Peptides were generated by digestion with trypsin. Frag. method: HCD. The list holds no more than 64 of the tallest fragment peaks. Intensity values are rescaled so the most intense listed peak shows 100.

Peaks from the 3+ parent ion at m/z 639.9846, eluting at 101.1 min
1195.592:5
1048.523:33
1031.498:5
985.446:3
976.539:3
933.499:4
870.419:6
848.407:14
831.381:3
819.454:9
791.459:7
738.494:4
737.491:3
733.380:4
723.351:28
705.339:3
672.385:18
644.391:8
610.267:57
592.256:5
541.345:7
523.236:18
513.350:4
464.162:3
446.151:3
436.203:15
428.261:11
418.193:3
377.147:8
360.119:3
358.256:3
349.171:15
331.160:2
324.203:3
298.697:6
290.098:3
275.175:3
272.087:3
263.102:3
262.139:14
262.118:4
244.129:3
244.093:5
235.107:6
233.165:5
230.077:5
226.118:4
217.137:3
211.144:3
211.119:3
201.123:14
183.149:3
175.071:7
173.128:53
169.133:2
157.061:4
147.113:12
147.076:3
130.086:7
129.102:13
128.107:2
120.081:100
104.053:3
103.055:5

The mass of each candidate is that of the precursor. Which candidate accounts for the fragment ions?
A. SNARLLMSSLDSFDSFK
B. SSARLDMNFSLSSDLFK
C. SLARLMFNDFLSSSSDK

SLARLMFNDFLSSSSDK (C).

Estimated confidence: 99%
Identified fragments: 104.053: imm. M | 120.081: imm. F | 129.102: y1-H2O | 130.086: y1-NH3 | 147.076: int. SS-CO | 147.113: y1 | 157.061: int. SS-H2O | 173.128: a2 | 175.071: int. SS | 201.123: b2 | 230.077: int. ND | 235.107: int. DF-CO | 244.129: y2-H2O | 262.118: y5(2+) | 262.139: y2 | 263.102: int. DF | 272.087: int. SSD-H2O | 290.098: int. SSD | 331.160: y3-H2O | 349.171: y3 | 377.147: int. FND | 418.193: y4-H2O | 428.261: b4 | 436.203: y4 | 513.350: a5 | 523.236: y5 | 541.345: b5 | 592.256: y6-H2O | 610.267: y6 | 644.391: a6 | 672.385: b6 | 705.339: y7-H2O | 723.351: y7 | 791.459: a7 | 819.454: b7 | 870.419: y8 | 933.499: b8 | 985.446: y9 | 1031.498: b9-NH3 | 1048.523: b9 | 1195.592: b10